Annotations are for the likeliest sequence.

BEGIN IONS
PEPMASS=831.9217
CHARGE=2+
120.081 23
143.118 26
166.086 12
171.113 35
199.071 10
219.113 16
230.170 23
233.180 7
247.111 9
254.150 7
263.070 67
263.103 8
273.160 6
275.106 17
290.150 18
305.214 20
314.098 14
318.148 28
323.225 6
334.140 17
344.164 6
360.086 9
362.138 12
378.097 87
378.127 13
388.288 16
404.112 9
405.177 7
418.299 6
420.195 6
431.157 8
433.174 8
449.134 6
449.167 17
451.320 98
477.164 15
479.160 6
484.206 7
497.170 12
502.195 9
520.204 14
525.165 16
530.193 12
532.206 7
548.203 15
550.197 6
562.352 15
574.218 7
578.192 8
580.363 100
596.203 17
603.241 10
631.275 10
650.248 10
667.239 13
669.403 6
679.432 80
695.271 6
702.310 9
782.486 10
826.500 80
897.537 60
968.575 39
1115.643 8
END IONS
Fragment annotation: 451.320 -> y1 +K(tmtpro), 580.363 -> y2 +E, 679.432 -> y3 +V, 826.500 -> y4 +F, 897.537 -> y5 +A, 968.575 -> y6 +A, 1115.643 -> y7 +F, 171.113 -> b2 +AV, 318.148 -> b3 +M(ox), 433.174 -> b4 +D, 548.203 -> b5 +D, 695.271 -> b6 +F, 562.352 -> y2-18, 254.150 -> b3-64, 484.206 -> b5-64, 530.193 -> b5-18, 631.275 -> b6-64, 702.310 -> b7-64, 143.118 -> a2, 290.150 -> a3, 520.204 -> a5, 219.113 -> internal-FA, 247.111 -> internal-VM(ox), 263.070 -> internal-M(ox)D, 263.103 -> internal-DF, 334.140 -> internal-DFA, 362.138 -> internal-VM(ox)D, 378.097 -> internal-M(ox)DD, 378.127 -> internal-DDF, 405.177 -> internal-DFAA, 449.167 -> internal-DDFA, 477.164 -> internal-VM(ox)DD, 525.165 -> internal-M(ox)DDF, 120.081 -> imm(F), 305.214 -> tag ion
ID: AVM(ox)DDFAAFVEK(tmtpro), 99%
Theoretical neutral mass: 1661.8295 Da; Error: -0.4 ppm; Explained intensity: 78%; Organism: Homo sapiens; Measured neutral mass: 1661.829 Da; Residues whose order the peaks leave open: A1-V2

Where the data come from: The specimen is from Homo sapiens. Cleaved with trypsin. Spectrometer: Q Exactive HF-X. Multiply charged fragments may be listed at their singly charged m/z, since the data were charge-deconvoluted.